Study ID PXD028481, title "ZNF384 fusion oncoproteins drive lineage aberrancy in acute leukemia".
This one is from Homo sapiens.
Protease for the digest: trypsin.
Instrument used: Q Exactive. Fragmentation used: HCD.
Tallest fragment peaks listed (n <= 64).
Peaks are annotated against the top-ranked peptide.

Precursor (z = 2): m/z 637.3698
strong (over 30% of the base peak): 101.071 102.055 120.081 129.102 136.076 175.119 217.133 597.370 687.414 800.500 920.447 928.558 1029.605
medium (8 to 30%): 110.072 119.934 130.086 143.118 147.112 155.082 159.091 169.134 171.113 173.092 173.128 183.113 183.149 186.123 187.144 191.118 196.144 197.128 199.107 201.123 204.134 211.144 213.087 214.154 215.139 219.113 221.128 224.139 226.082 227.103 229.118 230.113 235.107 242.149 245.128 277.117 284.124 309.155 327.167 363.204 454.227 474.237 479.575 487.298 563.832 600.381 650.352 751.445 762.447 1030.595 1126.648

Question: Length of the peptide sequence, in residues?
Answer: Length: 11 residues.

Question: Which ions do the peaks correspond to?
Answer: 101.071 is Imm-Q; 120.081 is Imm-F; 175.119 is y1; 217.133 is a2; 245.128 is b2; 309.155 is internal PTQ-H2O; 327.167 is internal PTQ; 474.237 is b4; 487.298 is y4; 563.832 is y10²⁺; 600.381 is y5; 687.414 is y6; 800.500 is y7; 928.558 is y8; 1029.605 is y9; 1126.648 is y10

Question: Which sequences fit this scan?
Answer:
1) FPTQISLAQLR: 99%

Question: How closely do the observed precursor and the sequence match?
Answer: Theory gives m/z 637.3668; the error is then +4.7 ppm.